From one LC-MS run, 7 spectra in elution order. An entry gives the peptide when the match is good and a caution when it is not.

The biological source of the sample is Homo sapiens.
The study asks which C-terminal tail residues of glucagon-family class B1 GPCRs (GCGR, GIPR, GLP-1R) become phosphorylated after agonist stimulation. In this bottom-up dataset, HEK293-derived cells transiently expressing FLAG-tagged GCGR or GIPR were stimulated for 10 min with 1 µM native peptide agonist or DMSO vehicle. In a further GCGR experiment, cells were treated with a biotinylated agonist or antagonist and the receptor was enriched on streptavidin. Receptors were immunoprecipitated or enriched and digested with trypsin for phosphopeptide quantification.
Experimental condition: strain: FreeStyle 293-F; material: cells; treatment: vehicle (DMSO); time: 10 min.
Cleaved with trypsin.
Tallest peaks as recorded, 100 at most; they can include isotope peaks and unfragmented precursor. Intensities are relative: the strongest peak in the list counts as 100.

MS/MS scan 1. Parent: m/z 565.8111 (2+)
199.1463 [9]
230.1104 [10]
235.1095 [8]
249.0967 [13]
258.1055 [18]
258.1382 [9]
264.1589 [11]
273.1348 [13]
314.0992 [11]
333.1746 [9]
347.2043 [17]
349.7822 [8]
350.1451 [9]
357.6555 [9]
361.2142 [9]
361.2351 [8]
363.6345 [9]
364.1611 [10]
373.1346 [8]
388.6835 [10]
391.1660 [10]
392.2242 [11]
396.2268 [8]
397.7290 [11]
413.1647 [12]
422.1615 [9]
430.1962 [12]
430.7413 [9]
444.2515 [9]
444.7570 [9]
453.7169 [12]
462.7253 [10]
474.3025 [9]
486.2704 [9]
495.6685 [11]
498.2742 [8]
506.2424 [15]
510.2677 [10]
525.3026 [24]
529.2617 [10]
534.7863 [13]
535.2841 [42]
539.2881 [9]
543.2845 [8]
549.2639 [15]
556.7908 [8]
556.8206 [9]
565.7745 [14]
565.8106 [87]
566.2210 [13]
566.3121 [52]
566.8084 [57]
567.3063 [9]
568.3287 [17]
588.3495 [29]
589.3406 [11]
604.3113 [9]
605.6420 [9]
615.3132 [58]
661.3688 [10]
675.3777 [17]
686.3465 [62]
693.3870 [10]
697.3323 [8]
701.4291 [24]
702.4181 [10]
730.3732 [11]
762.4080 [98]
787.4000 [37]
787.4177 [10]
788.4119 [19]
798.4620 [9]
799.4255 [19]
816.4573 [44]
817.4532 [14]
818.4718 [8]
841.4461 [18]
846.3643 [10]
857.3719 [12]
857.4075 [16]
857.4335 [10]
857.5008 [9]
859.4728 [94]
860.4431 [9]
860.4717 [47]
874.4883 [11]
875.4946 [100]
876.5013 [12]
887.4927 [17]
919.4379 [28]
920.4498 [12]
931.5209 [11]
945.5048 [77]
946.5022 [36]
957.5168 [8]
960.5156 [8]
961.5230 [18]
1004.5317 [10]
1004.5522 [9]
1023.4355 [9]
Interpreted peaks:
- y3, 361.2142
- y4, 474.3025
- y5, 588.3495
- y6, 701.4291
- y7, 816.4573
- y8, 945.5048
- b3, 430.1962
- b4, 543.2845
- b7, 857.4335
- y7-H2O, 798.4620
- y7-NH3, 799.4255
- b3-NH3, 413.1647
- parent 2+, 565.8106
- parent 2+ 13C, 566.3121
- parent 2+ 13C2, 566.8084
- parent 2+ 13C3, 567.3063
- y7 13C, 817.4532
- y8 13C, 946.5022
Candidate sequences:
#1 (cam)-KEDINLSVR	0.70
#2 K(cam)EDINLSVR	0.20
Positional isomers that this scan does not fully resolve.

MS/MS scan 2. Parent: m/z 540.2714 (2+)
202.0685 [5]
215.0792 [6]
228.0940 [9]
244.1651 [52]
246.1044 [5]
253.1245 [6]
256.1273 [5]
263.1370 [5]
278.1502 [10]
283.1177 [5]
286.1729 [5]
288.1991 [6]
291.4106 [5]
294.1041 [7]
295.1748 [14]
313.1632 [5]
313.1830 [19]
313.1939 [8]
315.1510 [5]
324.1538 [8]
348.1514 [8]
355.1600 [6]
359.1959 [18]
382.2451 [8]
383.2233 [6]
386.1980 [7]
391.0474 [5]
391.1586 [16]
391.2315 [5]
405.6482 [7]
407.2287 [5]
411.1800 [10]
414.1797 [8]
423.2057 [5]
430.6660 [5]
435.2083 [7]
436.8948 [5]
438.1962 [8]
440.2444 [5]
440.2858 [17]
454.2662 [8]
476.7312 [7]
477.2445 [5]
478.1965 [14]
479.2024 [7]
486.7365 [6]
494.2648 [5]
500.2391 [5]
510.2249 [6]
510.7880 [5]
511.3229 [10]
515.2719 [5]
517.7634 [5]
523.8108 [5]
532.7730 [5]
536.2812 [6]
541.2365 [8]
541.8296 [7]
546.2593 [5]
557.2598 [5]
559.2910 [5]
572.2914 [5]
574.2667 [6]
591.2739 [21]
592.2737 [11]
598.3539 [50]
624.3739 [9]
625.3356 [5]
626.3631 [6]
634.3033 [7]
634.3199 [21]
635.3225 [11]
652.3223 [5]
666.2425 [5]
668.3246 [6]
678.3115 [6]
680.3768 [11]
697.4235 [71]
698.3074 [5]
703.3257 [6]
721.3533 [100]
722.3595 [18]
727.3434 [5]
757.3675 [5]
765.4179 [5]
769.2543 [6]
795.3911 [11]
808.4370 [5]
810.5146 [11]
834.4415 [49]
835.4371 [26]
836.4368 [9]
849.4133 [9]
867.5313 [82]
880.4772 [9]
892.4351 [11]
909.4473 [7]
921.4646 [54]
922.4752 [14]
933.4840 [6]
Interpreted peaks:
- y2, 244.1651
- y5, 634.3199
- y7, 834.4415
- y8, 921.4646
- b2, 246.1044
- b3, 359.1959
- b6, 721.3533
- b2-H2O, 228.0940
- int FQD, 391.1586
- int SFQD, 478.1965
- int SFQD 13C, 479.2024
- y5 13C, 635.3225
- b6 13C, 722.3595
- y8 13C, 922.4752
Candidate sequences:
#1 (cam)-TSLSFQDPK	0.80
#2 something unlisted	0.20

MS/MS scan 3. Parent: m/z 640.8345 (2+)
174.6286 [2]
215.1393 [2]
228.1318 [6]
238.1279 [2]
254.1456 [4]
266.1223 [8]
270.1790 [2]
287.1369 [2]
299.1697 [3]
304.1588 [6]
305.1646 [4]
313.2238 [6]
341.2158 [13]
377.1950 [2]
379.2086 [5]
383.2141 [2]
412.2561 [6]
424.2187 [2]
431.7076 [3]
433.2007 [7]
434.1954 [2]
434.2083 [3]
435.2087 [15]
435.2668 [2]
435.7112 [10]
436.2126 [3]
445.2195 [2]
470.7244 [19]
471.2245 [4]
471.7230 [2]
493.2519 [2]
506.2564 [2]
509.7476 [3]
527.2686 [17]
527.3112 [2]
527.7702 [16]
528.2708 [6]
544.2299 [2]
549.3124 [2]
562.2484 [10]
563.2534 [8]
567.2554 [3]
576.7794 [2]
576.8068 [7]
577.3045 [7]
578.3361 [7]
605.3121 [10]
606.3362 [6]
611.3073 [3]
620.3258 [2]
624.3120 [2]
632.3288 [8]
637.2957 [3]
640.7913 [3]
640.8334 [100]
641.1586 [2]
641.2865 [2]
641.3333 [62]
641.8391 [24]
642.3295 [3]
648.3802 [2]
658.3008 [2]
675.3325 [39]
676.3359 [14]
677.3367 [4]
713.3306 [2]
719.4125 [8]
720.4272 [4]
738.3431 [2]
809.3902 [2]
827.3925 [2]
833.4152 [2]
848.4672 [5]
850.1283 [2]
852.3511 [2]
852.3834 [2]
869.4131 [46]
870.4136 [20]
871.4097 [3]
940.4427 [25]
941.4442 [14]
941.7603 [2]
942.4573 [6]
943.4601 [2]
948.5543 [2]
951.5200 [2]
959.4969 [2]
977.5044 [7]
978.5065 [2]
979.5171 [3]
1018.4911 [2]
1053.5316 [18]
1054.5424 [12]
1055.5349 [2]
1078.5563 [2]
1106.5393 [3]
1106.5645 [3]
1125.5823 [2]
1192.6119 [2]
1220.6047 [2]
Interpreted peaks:
- y2, 304.1588
- y3, 433.2007
- y4, 562.2484
- y5, 675.3325
- y6, 869.4131
- y6 2+, 435.2087
- y7, 940.4427
- y7 2+, 470.7244
- y8, 1053.5316
- y8 2+, 527.2686
- y9 2+, 576.8068
- y10 2+, 605.3121
- b3, 228.1318
- b4, 341.2158
- b5, 412.2561
- b6, 606.3362
- b7, 719.4125
- b8, 848.4672
- b9, 977.5044
- b10, 1106.5393
- y2-NH3, 287.1369
- y4-H2O, 544.2299
- y5-NH3, 658.3008
- y6-NH3, 852.3834
- y10-NH3, 1192.6119
- b9-H2O, 959.4969
- a4, 313.2238
- a6, 578.3361
- a10, 1078.5563
- parent-NH3 2+, 632.3288
- parent 2+, 640.8334
- int AH(cam)-CO, 238.1279
- int AH(cam), 266.1223
- int GVL, 270.1790
- int LAH(cam), 379.2086
- y3 13C, 434.2083
- y6 2+ 13C, 435.7112
- y6 2+ 13C2, 436.2126
- y7 2+ 13C, 471.2245
- y7 2+ 13C2, 471.7230
- y8 2+ 13C, 527.7702
- y8 2+ 13C2, 528.2708
- y9 2+ 13C, 577.3045
- parent 2+ 13C, 641.3333
- parent 2+ 13C2, 641.8391
- y5 13C, 676.3359
- y5 13C2, 677.3367
- y6 13C, 870.4136
- y6 13C2, 871.4097
- y7 13C, 941.4442
- b9 13C, 978.5065
- b9 13C2, 979.5171
- y8 13C, 1054.5424
Candidate sequences:
#1 AGVLAH(cam)LEEER	0.75
#2 something unlisted	0.25

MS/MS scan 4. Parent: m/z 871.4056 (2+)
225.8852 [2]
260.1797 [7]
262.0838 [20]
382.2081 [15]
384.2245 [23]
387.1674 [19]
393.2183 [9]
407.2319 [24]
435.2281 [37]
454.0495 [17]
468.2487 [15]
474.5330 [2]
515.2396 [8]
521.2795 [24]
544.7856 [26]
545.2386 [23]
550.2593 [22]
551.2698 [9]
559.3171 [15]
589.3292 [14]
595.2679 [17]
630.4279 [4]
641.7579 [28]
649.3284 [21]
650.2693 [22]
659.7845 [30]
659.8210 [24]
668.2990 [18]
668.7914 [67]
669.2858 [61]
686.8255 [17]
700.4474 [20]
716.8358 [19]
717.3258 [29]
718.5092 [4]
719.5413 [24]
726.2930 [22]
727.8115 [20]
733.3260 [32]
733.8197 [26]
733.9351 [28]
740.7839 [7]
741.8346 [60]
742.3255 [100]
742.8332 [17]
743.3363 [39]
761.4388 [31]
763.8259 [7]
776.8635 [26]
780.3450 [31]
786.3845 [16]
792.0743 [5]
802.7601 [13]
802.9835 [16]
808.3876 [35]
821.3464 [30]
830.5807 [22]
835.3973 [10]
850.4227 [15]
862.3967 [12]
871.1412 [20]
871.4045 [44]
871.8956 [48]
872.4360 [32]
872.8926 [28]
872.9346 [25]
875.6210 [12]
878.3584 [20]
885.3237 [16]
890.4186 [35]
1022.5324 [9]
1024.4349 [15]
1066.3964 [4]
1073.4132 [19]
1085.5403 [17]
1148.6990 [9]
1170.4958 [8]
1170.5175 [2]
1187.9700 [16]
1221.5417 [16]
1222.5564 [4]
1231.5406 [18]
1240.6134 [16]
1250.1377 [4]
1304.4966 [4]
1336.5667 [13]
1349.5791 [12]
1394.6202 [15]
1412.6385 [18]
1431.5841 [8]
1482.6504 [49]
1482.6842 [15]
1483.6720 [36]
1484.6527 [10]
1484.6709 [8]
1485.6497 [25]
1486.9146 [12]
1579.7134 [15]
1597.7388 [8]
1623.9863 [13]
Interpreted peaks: nothing assigned
Candidate sequences: no peptide assigned

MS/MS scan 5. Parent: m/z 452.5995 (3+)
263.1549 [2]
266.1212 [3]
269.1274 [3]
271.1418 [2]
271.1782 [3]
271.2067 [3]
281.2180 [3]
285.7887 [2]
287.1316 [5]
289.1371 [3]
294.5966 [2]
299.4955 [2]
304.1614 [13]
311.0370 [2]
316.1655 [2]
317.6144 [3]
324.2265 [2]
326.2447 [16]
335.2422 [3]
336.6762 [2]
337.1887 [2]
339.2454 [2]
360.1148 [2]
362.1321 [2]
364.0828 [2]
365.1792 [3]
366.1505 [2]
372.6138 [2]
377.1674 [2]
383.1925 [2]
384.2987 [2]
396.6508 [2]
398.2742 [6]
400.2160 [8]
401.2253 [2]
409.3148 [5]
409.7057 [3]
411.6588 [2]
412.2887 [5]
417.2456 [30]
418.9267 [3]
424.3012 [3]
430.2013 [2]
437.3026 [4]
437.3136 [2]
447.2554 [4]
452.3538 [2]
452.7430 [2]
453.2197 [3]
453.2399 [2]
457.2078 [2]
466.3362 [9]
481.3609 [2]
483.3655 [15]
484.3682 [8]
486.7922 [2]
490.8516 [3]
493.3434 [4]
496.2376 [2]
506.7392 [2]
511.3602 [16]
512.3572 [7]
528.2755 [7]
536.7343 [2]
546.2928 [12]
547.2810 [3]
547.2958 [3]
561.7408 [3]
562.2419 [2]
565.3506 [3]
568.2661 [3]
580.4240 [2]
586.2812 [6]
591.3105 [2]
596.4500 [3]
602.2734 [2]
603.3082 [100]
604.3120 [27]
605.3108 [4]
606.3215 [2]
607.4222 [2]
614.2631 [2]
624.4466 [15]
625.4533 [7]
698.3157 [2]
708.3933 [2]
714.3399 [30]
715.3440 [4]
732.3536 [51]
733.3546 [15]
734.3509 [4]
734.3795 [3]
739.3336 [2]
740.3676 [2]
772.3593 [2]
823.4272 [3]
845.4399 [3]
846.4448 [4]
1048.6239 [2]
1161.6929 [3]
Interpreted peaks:
- y2, 304.1614
- y3, 417.2456
- y4, 546.2928
- y5, 603.3082
- y6, 732.3536
- y7, 845.4399
- b3, 398.2742
- b4, 511.3602
- b5, 624.4466
- y2-NH3, 287.1316
- y3-NH3, 400.2160
- y4-H2O, 528.2755
- y5-NH3, 586.2812
- y6-H2O, 714.3399
- b4-H2O, 493.3434
- b5-NH3, 607.4222
- a4, 483.3655
- a5, 596.4500
- int LVI, 326.2447
- a4 13C, 484.3682
- y4 13C, 547.2958
- y5 13C, 604.3120
- y5 13C2, 605.3108
- b5 13C, 625.4533
- y6-H2O 13C, 715.3440
- y6 13C, 733.3546
Candidate sequences:
#1 (cam)-KLVILEGELER	0.70
#2 something unlisted	0.30

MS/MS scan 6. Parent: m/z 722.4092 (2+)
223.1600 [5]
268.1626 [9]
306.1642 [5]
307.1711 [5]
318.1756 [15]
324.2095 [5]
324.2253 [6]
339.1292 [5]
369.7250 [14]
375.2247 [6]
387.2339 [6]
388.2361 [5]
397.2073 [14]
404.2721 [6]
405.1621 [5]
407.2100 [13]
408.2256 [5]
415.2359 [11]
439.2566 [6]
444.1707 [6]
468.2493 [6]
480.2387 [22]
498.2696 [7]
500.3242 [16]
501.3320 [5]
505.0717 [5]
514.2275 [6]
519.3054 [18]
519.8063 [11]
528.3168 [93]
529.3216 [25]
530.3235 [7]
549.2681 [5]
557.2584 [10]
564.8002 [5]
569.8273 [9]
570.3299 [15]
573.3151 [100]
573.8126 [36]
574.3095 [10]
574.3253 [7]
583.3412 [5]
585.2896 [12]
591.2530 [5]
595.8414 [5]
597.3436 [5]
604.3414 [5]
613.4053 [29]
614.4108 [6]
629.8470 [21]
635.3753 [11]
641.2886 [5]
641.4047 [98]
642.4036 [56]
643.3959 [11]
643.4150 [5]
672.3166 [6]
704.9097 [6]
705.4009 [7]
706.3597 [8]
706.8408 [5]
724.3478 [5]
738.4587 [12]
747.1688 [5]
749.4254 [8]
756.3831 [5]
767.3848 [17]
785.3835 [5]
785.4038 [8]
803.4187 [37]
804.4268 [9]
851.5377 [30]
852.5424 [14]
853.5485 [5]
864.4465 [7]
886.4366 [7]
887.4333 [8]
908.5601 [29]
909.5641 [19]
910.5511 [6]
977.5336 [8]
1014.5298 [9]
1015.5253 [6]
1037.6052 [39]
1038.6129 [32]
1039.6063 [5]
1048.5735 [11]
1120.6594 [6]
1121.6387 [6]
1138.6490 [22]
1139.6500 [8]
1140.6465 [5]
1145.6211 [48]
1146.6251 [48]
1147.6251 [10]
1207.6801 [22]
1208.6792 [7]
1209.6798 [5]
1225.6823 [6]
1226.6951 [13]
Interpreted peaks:
- y3, 306.1642
- y4, 407.2100
- y7, 706.3597
- y8, 803.4187
- b3, 324.2253
- b5, 528.3168
- b6, 641.4047
- b7, 738.4587
- b8, 851.5377
- b9, 908.5601
- b10, 1037.6052
- b11, 1138.6490
- b12, 1225.6823
- y8-H2O, 785.4038
- b11-H2O, 1120.6594
- b12-H2O, 1207.6801
- a5, 500.3242
- a6, 613.4053
- int PIG, 268.1626
- int PLGE, 397.2073
- int ETSS, 405.1621
- int PIGF, 415.2359
- int PLGETS, 585.2896
- a5 13C, 501.3320
- b5 13C, 529.3216
- b5 13C2, 530.3235
- a6 13C, 614.4108
- b6 13C, 642.4036
- y8 13C, 804.4268
- b8 13C, 852.5424
- b8 13C2, 853.5485
- b9 13C, 909.5641
- b10 13C, 1038.6129
- b11 13C, 1139.6500
- b11 13C2, 1140.6465
- b12-H2O 13C, 1208.6792
- b12-H2O 13C2, 1209.6798
Candidate sequences:
#1 IPIGFIPLGETSSL	0.99
Backbone bonds with an ion: 9 of 13
Specificity: one end was not made by the enzyme

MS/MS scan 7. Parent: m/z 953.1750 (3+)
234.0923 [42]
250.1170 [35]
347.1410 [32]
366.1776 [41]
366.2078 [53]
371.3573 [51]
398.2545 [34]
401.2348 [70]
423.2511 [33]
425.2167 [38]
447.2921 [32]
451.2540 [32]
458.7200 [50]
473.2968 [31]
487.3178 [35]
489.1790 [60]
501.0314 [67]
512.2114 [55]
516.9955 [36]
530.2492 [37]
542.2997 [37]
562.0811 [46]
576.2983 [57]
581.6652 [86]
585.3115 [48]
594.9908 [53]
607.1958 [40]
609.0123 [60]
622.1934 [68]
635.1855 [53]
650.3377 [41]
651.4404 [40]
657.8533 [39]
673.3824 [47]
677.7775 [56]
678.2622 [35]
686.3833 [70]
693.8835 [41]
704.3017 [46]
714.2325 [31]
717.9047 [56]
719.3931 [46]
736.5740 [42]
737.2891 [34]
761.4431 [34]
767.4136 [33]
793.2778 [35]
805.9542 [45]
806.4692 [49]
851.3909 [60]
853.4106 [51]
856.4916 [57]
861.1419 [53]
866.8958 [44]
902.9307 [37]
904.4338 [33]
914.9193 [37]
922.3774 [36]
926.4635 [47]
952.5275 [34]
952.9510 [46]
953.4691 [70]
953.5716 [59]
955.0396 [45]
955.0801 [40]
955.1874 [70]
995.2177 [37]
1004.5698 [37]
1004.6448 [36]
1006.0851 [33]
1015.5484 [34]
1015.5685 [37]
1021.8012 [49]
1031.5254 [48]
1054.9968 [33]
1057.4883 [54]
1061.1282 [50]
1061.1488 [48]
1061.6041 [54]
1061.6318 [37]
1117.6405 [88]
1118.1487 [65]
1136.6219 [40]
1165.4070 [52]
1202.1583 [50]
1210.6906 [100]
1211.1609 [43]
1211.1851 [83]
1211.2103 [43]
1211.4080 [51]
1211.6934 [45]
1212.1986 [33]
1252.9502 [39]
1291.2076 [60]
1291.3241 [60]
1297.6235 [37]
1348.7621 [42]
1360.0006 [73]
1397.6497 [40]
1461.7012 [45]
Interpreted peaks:
- y6, 686.3833
- y8, 856.4916
- y17 2+, 955.0396
- y18 2+, 1004.5698
- y19 2+, 1061.1282
- y20 2+, 1117.6405
- y21 2+, 1210.6906
- y21-NH3 2+, 1202.1583
- b4-NH3, 607.1958
- a2, 250.1170
- y19 2+ 13C, 1061.6318
- y20 2+ 13C, 1118.1487
- y21 2+ 13C, 1211.1851
- y21 2+ 13C2, 1211.6934
- y21 2+ 13C3, 1212.1986
Candidate sequences:
#1 NYC(cam)WLLVEGLYLHNLLGLATLPER	0.60
#2 something unlisted	0.40